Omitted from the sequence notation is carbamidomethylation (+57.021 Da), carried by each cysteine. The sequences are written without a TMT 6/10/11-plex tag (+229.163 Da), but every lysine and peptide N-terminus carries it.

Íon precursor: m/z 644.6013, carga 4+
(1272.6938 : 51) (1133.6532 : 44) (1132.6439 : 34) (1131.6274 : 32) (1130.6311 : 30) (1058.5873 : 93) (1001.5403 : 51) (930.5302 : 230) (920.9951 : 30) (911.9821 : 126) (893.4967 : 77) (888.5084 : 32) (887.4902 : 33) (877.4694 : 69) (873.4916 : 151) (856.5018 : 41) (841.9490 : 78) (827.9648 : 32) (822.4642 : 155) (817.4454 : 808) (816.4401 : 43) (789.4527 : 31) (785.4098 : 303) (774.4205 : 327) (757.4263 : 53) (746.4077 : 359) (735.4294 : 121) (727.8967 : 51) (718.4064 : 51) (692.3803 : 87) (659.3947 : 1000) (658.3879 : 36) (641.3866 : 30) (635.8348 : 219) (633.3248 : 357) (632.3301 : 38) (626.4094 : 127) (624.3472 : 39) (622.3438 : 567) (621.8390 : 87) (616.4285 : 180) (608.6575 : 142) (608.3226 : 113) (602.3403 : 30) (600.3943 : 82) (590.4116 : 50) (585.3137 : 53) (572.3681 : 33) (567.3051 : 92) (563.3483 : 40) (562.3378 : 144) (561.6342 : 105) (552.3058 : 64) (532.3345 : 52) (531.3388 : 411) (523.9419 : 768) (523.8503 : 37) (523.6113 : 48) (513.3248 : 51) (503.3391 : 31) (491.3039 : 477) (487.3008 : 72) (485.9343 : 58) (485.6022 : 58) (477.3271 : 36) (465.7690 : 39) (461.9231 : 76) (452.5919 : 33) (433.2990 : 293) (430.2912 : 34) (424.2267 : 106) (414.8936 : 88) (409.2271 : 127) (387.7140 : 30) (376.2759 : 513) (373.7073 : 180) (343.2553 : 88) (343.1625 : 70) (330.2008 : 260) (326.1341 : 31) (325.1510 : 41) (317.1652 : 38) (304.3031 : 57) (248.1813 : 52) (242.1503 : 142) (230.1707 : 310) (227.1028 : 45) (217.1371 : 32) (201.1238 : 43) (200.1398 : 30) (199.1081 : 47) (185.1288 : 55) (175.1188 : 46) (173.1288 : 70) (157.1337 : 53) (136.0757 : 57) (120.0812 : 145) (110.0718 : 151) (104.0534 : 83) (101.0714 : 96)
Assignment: EKEQCHLADLASLMDK - 0.99
Formula: C102[13C]12H190N25[15N]3O34S2 | Mass error: +0.3 ppm | Explained intensity: 38% | Bonds covered: 11 of 15 | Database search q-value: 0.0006 | Precursor neutral mass: 2574.376 Da | Order not shown by the fragments: E1-C5
Assigned peaks:
376.2759,y1
491.3039,y2
622.3438,y3
735.4294,y4
822.4642,y5
893.4967,y6
567.3051,b5^2+
635.8348,b6^2+
424.2267,b6^3+
692.3803,b7^2+
461.9231,b7^3+
727.8967,b8^2+
485.6022,b8^3+
785.4098,b9^2+
523.9419,b9^3+
841.9490,b10^2+
561.6342,b10^3+
877.4694,b11^2+
585.3137,b11^3+
920.9951,b12^2+
718.4064,y4-NH3
552.3058,y8-H2O^2+
911.9821,b12-H2O^2+
101.0714,immonium Q
104.0534,immonium M
110.0718,immonium H
230.1707,cleaved tag
485.9343,b8^3+ isotope
Probable second peptide in the scan: MSNALAIQVDPEGK, charge 3, m/z 644.36; its peaks: y2 433.2990, y3 562.3378, b4 633.3248, y4 659.3947, b5 746.4077, y5 774.4205, b6 817.4454, y6 873.4916, b7 930.5302, b8 1058.5873

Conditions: This sample is of Rattus norvegicus origin. Sample conditions: material: adenohypophysis; multiplexed conditions: negative control and GnRH (gonadorelin) treated. The proteins had been digested by trypsin. The fragmentation method was HCD, and the measurements were made on Q Exactive HF.